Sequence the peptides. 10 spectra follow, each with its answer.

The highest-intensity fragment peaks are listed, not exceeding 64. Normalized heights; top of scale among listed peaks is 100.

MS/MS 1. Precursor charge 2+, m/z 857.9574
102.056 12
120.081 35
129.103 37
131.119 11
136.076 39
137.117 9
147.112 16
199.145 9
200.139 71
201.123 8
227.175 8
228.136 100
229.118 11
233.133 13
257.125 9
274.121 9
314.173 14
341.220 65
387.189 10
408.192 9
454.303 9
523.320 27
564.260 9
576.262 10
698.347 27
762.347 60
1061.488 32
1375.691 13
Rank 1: NILLSIGELPQEM(ox)NK, high
Peak annotations: [(147.112, "y1"), (408.192, "y3"), (762.347, "y6"), (1061.488, "y9"), (228.136, "b2"), (341.220, "b3"), (454.303, "b4"), (129.103, "y1-H2O"), (698.347, "y6-CH4SO"), (523.320, "b5-H2O"), (200.139, "a2"), (201.123, "internal LS"), (227.175, "internal IL"), (387.189, "internal SIGE"), (102.056, "Imm-E")]

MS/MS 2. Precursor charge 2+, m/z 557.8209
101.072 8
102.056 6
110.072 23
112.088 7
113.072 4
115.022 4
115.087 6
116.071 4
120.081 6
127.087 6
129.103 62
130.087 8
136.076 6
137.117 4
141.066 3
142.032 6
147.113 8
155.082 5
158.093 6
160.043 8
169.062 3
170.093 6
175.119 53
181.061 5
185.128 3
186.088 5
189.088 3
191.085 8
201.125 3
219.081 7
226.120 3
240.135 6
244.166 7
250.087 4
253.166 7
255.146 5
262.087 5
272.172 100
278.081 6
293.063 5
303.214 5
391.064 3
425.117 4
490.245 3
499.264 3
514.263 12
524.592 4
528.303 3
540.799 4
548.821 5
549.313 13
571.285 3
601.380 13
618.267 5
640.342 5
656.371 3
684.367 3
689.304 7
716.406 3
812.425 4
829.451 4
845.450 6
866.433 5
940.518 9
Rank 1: LREDGIQKR, high
Peak annotations: [(175.119, "y1"), (303.214, "y2"), (601.380, "y5"), (716.406, "y6"), (845.450, "y7"), (514.263, "b4"), (571.285, "b5"), (684.367, "b6"), (812.425, "b7"), (940.518, "b8"), (158.093, "y1-NH3"), (253.166, "b2-NH3"), (656.371, "a6"), (548.821, "precursor-H2O++"), (549.313, "precursor-NH3++"), (101.072, "Imm-Q"), (102.056, "Imm-E"), (112.088, "Imm-R-NH3")]

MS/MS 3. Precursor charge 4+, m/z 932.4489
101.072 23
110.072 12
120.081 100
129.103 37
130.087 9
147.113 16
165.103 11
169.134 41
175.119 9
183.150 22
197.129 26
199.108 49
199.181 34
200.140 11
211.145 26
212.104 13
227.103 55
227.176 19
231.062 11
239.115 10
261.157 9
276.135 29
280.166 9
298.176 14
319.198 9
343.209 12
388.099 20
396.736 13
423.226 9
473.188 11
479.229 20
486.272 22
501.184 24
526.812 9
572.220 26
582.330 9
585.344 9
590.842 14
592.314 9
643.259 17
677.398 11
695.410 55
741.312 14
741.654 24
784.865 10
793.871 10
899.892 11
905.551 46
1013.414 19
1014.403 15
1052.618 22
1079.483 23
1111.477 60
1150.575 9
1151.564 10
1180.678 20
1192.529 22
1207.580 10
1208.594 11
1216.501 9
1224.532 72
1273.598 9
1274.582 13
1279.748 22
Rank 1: KPTPASIPLFQVPEPVTSC(cam)EAYEEDRETFM(ox)NK, fairly high
Peak annotations: [(147.113, "y1"), (261.157, "y2"), (1013.414, "y16++"), (1111.477, "y18++"), (741.312, "y18+++"), (1224.532, "y20++"), (582.330, "b6"), (695.410, "b7"), (396.736, "b8++"), (905.551, "b9"), (1052.618, "b10"), (526.812, "b10++"), (1180.678, "b11"), (590.842, "b11++"), (1279.748, "b12"), (129.103, "y1-H2O"), (130.087, "y1-NH3"), (592.314, "y5-CH4SO"), (1079.483, "y18-CH4SO++"), (1192.529, "y20-CH4SO++"), (677.398, "b7-H2O"), (280.166, "internal SIP-H2O"), (298.176, "internal SIP"), (423.226, "internal VPEP"), (486.272, "internal PLFQ"), (585.344, "internal PLFQV"), (101.072, "Imm-Q"), (120.081, "Imm-F")]

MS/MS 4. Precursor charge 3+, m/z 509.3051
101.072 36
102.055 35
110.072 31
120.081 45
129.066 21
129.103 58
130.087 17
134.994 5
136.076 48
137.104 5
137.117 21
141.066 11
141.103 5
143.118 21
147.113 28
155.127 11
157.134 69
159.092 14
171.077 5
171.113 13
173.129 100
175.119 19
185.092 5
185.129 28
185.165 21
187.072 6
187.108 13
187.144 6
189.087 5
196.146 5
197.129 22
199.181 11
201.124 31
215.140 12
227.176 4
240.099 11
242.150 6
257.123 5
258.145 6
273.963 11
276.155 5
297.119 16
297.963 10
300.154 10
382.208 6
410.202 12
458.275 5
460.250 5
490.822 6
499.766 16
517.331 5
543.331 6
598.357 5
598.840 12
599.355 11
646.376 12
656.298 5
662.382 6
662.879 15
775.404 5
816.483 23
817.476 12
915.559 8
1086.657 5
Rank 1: ALQQGLVGLELKEK, high
Peak annotations: [(147.113, "y1"), (276.155, "y2"), (517.331, "y4"), (646.376, "y5"), (816.483, "y7"), (915.559, "y8"), (458.275, "y8++"), (543.331, "y10++"), (185.129, "b2"), (129.103, "y1-H2O"), (130.087, "y1-NH3"), (258.145, "y2-H2O"), (598.357, "y11-H2O++"), (662.382, "y12-H2O++"), (662.879, "y12-NH3++"), (157.134, "a2"), (300.154, "internal GLE"), (101.072, "Imm-Q"), (102.055, "Imm-E")]

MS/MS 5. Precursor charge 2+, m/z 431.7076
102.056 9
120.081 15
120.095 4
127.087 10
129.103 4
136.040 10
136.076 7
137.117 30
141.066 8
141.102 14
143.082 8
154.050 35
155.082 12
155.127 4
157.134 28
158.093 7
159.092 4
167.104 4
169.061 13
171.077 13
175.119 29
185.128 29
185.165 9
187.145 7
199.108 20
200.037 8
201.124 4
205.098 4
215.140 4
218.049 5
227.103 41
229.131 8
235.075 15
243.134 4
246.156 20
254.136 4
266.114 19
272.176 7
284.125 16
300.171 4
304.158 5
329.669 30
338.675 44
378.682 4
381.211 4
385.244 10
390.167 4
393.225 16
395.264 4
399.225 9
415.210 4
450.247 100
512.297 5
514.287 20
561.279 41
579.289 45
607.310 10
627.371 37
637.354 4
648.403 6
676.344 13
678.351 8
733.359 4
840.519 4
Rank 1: EGPEGFAR, high
Peak annotations: [(175.119, "y1"), (246.156, "y2"), (393.225, "y3"), (450.247, "y4"), (579.289, "y5"), (676.344, "y6"), (338.675, "y6++"), (733.359, "y7"), (284.125, "b3"), (158.093, "y1-NH3"), (229.131, "y2-NH3"), (561.279, "y5-H2O"), (329.669, "y6-H2O++"), (169.061, "b2-H2O"), (266.114, "b3-H2O"), (102.056, "a1"), (127.087, "internal GP-CO"), (155.082, "internal GP"), (199.108, "internal PE-CO"), (205.098, "internal GF"), (227.103, "internal PE"), (120.081, "Imm-F")]

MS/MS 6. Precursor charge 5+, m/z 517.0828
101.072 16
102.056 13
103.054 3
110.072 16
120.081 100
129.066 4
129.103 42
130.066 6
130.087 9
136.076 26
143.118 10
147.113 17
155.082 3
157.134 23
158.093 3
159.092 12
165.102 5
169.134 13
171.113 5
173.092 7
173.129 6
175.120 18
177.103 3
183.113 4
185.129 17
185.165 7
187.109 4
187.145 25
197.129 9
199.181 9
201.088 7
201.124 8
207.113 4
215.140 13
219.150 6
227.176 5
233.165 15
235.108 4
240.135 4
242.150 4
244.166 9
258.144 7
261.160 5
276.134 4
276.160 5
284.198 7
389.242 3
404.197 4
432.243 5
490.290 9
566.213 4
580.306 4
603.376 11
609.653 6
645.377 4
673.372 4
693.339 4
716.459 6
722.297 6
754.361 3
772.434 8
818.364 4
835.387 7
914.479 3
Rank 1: ALVFQPVAELKDQTDFEHRIPK, fairly high
Peak annotations: [(147.113, "y1"), (244.166, "y2"), (609.653, "y15+++"), (185.129, "b2"), (284.198, "b3"), (129.103, "y1-H2O"), (130.087, "y1-NH3"), (157.134, "a2"), (101.072, "Imm-Q"), (102.056, "Imm-E"), (110.072, "Imm-H"), (120.081, "Imm-F")]

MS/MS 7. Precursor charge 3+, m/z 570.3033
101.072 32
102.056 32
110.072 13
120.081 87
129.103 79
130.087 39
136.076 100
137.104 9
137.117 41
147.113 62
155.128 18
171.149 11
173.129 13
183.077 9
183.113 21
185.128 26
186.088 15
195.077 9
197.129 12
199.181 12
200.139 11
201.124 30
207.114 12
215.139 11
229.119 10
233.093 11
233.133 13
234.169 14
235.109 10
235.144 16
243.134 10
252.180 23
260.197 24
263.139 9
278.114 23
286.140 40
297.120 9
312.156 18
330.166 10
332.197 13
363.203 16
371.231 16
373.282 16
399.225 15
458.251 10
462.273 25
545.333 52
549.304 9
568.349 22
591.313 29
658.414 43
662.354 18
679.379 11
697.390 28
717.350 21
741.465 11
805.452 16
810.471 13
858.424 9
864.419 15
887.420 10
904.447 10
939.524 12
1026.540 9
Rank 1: KAYVEANQM(ox)LGDLIK, high
Peak annotations: [(147.113, "y1"), (260.197, "y2"), (373.282, "y3"), (545.333, "y5"), (658.414, "y6"), (805.452, "y7"), (200.139, "b2"), (363.203, "b3"), (462.273, "b4"), (591.313, "b5"), (662.354, "b6"), (904.447, "b8"), (129.103, "y1-H2O"), (130.087, "y1-NH3"), (458.251, "y8-H2O++"), (183.113, "b2-NH3"), (887.420, "b8-NH3"), (286.140, "internal LGD"), (399.225, "internal LGDL"), (101.072, "Imm-Q"), (102.056, "Imm-E"), (136.076, "Imm-Y")]

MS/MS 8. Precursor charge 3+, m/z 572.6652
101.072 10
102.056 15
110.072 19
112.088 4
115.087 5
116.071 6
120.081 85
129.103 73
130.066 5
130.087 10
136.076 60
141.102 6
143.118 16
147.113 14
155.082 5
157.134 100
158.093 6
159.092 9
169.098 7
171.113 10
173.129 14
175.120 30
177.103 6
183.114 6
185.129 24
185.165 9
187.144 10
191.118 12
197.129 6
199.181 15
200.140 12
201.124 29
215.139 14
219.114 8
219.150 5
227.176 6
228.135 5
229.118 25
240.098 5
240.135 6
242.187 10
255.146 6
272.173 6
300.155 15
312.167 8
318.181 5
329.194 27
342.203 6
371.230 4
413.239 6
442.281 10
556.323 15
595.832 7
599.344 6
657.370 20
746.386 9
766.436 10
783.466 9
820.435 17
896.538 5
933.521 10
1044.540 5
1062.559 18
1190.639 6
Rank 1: AIDLLKEIYTNLGPR, high
Peak annotations: [(175.120, "y1"), (272.173, "y2"), (329.194, "y3"), (442.281, "y4"), (556.323, "y5"), (657.370, "y6"), (820.435, "y7"), (933.521, "y8"), (1062.559, "y9"), (1190.639, "y10"), (595.832, "y10++"), (766.436, "y13++"), (185.129, "b2"), (300.155, "b3"), (413.239, "b4"), (783.466, "b7"), (896.538, "b8"), (158.093, "y1-NH3"), (255.146, "y2-NH3"), (312.167, "y3-NH3"), (1044.540, "y9-H2O"), (157.134, "a2"), (143.118, "internal LG-CO"), (155.082, "internal GP"), (171.113, "internal LG"), (199.181, "internal LL-CO"), (200.140, "internal NL-CO"), (201.124, "internal ID-CO"), (227.176, "internal LL"), (228.135, "internal NL"), (229.118, "internal ID"), (242.187, "internal LK"), (342.203, "internal IDL"), (371.230, "internal LKE"), (102.056, "Imm-E"), (112.088, "Imm-R-NH3"), (136.076, "Imm-Y")]

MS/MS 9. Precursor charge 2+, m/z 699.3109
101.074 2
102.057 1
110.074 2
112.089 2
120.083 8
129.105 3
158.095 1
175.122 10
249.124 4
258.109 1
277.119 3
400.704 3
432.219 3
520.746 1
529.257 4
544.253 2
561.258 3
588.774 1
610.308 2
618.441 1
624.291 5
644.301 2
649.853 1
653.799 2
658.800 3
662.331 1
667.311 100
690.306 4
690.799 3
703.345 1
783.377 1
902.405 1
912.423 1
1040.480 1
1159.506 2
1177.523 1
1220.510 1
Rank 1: FEQERM(ox)EQER, fairly high
Peak annotations: [(175.122, "y1"), (432.219, "y3"), (561.258, "y4"), (277.119, "b2"), (158.095, "y1-NH3"), (644.301, "y5-CH4SO"), (902.405, "b7-CH4SO"), (1159.506, "b9-CH4SO"), (249.124, "a2"), (667.311, "precursor-CH4SO++"), (690.306, "precursor-H2O++"), (690.799, "precursor-NH3++"), (120.083, "Imm-F")]

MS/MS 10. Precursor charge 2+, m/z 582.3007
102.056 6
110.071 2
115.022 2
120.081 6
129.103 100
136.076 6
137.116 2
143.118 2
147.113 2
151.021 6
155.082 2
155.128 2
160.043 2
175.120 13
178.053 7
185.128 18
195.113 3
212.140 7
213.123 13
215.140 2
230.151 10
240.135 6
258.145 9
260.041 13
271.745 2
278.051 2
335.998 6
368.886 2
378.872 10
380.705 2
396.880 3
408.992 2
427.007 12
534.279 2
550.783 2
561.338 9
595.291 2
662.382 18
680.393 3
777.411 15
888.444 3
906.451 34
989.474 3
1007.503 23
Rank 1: KEPSM(ox)WLTR, fairly high
Peak annotations: [(175.120, "y1"), (906.451, "y7"), (258.145, "b2"), (888.444, "b7"), (989.474, "b8"), (240.135, "b2-H2O"), (230.151, "a2"), (102.056, "Imm-E")]

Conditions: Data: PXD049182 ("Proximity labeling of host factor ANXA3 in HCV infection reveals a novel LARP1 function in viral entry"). Protease: trypsin. Fragmentation by HCD; spectra measured on Q Exactive.